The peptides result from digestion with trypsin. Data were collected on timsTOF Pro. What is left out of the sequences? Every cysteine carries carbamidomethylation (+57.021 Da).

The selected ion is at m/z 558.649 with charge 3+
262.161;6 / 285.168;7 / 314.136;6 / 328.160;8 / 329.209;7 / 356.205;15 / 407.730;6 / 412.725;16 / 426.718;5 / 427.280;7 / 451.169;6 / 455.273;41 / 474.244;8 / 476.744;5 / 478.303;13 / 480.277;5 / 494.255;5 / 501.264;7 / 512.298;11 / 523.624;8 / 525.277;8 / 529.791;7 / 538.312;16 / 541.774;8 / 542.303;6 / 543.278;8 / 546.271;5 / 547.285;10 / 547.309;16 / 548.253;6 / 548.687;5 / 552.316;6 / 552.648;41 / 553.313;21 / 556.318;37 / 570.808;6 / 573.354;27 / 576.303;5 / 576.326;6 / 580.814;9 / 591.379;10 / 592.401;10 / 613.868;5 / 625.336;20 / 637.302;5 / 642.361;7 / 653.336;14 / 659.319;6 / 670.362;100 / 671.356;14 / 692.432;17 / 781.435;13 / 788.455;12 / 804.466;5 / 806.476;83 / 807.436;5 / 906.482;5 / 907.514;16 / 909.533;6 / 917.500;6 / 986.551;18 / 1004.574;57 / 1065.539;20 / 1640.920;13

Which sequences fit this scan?
RQAVTNPTNTLFAIK [99%]

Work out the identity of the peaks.
285.168,b2+
356.205,b3+
427.280,a4+
455.273,b4+
478.303,y4+
538.312,b5-H2O+
552.648,precursor-H2O+++
556.318,b5+
591.379,y5+
653.336,b6-NH3+
670.362,b6+
692.432,y6+
788.455,y7-H2O+
806.476,y7+
907.514,y8+
1004.574,y9+
1065.539,b10-H2O+

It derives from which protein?
Chaperone protein DnaK (dnaK, P20442), residues 56 to 70.

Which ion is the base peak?
m/z 670.362 is b6+: the first 6 residues (RQAVTN), charge 1+.